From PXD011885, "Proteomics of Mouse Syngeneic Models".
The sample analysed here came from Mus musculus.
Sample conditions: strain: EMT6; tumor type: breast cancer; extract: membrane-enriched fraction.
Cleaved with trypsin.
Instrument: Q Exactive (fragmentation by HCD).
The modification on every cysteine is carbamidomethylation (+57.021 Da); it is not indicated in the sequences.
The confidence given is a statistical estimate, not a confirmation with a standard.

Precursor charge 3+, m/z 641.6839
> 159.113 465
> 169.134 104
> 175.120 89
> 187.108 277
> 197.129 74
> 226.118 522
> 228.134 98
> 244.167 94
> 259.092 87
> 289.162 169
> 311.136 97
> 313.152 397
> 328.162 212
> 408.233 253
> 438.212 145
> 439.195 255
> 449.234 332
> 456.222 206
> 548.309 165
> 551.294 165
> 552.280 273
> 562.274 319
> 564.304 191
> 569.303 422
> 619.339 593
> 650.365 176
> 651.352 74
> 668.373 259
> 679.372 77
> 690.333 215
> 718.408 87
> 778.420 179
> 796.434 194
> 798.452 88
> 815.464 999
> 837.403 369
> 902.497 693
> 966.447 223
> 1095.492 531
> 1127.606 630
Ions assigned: y4+ at 449.234; y5+ at 548.309; y6+ at 619.339; y7+ at 718.408; y8+ at 815.464; y8++ at 408.233; y9+ at 902.497; y11+ at 1127.606; y11++ at 564.304; y15++ at 798.452; b3+ at 328.162; b4+ at 456.222; b5+ at 569.303; b6+ at 668.373; b7+ at 796.434; b3-NH3+ at 311.136; b4-H2O+ at 438.212; b4-NH3+ at 439.195; b5-H2O+ at 551.294; b5-NH3+ at 552.280; b6-H2O+ at 650.365; b6-NH3+ at 651.352; b7-H2O+ at 778.420; internal VS-CO at 159.113; internal PV-CO at 169.134; internal VS at 187.108; internal PV at 197.129; internal QP at 226.118; internal VQ at 228.134; internal PQS at 313.152
Peptide matches:
- QAQQIVQPQSPVAVSQSK (confidence 0.99)
PTMs: none
Formula: C82H139N25O28
Share of listed intensity explained: 80%
Bond coverage: 11 of 17
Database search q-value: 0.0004
Taxon: Mus musculus
Neutral mass: 1922.030 Da